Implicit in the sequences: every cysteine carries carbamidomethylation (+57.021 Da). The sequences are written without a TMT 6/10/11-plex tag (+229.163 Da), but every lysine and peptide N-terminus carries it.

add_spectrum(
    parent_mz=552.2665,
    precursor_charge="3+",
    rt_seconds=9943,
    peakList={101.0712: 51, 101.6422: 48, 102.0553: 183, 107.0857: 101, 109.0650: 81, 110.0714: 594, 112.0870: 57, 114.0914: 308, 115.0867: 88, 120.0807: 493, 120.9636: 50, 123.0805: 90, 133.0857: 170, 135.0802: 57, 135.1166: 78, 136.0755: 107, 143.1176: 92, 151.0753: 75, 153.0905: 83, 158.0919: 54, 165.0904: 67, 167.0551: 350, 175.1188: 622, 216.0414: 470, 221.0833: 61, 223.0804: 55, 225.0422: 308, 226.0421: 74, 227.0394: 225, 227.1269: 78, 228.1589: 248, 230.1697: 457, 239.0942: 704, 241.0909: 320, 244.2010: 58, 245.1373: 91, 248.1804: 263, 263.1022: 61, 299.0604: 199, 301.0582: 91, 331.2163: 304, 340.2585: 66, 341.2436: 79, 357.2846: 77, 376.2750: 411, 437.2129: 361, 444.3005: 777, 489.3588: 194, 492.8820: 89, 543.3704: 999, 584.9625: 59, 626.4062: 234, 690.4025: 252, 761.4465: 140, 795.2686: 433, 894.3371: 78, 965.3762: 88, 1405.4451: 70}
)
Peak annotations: 112.0870 [imm R-NH3], 120.0807 [imm F], 136.0755 [imm Y], 158.0919 [y(1)-NH3+], 175.1188 [y(1)+], 216.0414 [imm Y(ph)], 230.1697 [intact tag], 331.2163 [b(1)+], 437.2129 [y(3)+], 444.3005 [b(2)+], 543.3704 [b(3)+], 626.4062 [b(4)-CH4SO+], 690.4025 [b(4)+], 761.4465 [b(5)+], 795.2686 [y(5)+], 894.3371 [y(6)+], 965.3762 [y(7)+]
Best match: TLVM[Oxidation]AVY[Phospho]DFDR
ID confidence: 0.99
Mods: oxidation on M4 and phosphorylation on Y7
Formula: C68[13C]4H113N15[15N]O24PS
Intensity explained: 48%
Protein match: Synaptotagmin-1 (Syt1, P46096)
Protein positions: 223-233
Species: Mus musculus

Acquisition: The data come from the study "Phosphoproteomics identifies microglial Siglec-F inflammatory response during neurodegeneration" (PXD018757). The sample originates from Mus musculus. Digestion of the proteins employed trypsin. The technique used to fragment the peptides was HCD.